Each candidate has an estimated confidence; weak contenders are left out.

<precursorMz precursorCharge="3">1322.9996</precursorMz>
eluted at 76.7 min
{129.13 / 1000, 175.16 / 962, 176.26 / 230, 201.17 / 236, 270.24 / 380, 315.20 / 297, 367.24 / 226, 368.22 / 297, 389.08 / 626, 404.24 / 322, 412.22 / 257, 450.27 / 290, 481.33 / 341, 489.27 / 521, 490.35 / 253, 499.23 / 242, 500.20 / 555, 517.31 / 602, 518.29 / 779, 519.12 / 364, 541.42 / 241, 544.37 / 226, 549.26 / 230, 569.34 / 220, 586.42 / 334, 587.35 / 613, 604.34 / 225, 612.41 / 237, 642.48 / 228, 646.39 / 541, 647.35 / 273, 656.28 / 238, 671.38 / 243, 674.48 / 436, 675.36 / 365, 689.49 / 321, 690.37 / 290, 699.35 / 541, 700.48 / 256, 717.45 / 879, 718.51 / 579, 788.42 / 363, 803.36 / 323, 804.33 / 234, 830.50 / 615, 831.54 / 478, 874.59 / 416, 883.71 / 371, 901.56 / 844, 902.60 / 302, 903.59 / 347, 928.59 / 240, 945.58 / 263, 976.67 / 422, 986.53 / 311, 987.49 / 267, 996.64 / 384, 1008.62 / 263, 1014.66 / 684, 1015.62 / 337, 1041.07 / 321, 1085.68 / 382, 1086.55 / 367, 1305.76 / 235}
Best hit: KTSSLSILAIAGVEPYQEKPGEEYM[Oxidation]NEAQLSHFKR
How sure: 90%
Matched intensity: 37%
Bonds covered: 13 of 34
What each peak is:
{129.13 / 1000 (unassigned), 175.16 / 962 (y1), 176.26 / 230 (unassigned), 201.17 / 236 (unassigned), 270.24 / 380 (unassigned), 315.20 / 297 (unassigned), 367.24 / 226 (unassigned), 368.22 / 297 (unassigned), 389.08 / 626 (unassigned), 404.24 / 322 (b4), 412.22 / 257 (unassigned), 450.27 / 290 (y3), 481.33 / 341 (unassigned), 489.27 / 521 (unassigned), 490.35 / 253 (unassigned), 499.23 / 242 (b5-H2O), 500.20 / 555 (unassigned), 517.31 / 602 (b5), 518.29 / 779 (unassigned), 519.12 / 364 (unassigned), 541.42 / 241 (unassigned), 544.37 / 226 (unassigned), 549.26 / 230 (unassigned), 569.34 / 220 (y4-H2O), 586.42 / 334 (unassigned), 587.35 / 613 (y4), 604.34 / 225 (b6), 612.41 / 237 (unassigned), 642.48 / 228 (unassigned), 646.39 / 541 (unassigned), 647.35 / 273 (unassigned), 656.28 / 238 (unassigned), 671.38 / 243 (unassigned), 674.48 / 436 (y5), 675.36 / 365 (unassigned), 689.49 / 321 (unassigned), 690.37 / 290 (unassigned), 699.35 / 541 (unassigned), 700.48 / 256 (unassigned), 717.45 / 879 (b7), 718.51 / 579 (unassigned), 788.42 / 363 (unassigned), 803.36 / 323 (unassigned), 804.33 / 234 (unassigned), 830.50 / 615 (b8), 831.54 / 478 (unassigned), 874.59 / 416 (unassigned), 883.71 / 371 (unassigned), 901.56 / 844 (b9), 902.60 / 302 (b9 isotope), 903.59 / 347 (unassigned), 928.59 / 240 (unassigned), 945.58 / 263 (unassigned), 976.67 / 422 (y16++), 986.53 / 311 (y8), 987.49 / 267 (unassigned), 996.64 / 384 (b10-H2O), 1008.62 / 263 (b19++), 1014.66 / 684 (b10), 1015.62 / 337 (b10 isotope), 1041.07 / 321 (unassigned), 1085.68 / 382 (b11 or b21++), 1086.55 / 367 (unassigned), 1305.76 / 235 (unassigned)}

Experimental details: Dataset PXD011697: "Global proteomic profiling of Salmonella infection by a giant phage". Organism(s): Salmonella phage SPN3US. Conditions of this sample: material: cells; medium: M9CA medium with glucose. Protease: trypsin. Instrument: Orbitrap Fusion Lumos. The fragment scans are low resolution (about ±0.5 m/z).